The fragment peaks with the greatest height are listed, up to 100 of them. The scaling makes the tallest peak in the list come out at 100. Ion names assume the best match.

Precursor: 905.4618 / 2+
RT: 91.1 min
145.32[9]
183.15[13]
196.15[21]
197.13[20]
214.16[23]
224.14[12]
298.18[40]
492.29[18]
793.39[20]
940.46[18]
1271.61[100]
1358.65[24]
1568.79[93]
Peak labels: y4 at 492.29 | y7 at 793.39 | y8 at 940.46 | y11 at 1271.61 | y12 at 1358.65 | y14 at 1568.79 | b2-18 at 224.14 | a2 at 214.16 | int PLS at 298.18
Potential peptides:
- QLPLSPAYFGEDGIFR (confidence 90%)
Modifications: none | Formula: C85H124N20O24 | Precursor mass error: -0.4 ppm | Cleavages seen: 6 of 15 | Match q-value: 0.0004 | Protein: Pre-B-cell leukemia transcription factor-interacting protein 1 (Pbxip1, Q3TVI8) | Location: 631-646 | Precursor neutral mass: 1808.909 Da

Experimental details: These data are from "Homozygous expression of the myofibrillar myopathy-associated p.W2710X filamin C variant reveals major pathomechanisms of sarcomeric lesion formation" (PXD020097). In terms of species, the sample is from Mus musculus. Sample details: material: soleus muscle fiber sarcoplasm, laser-microdissected; extract: tryptic digest. Digestion enzyme: trypsin. Spectra from Q Exactive.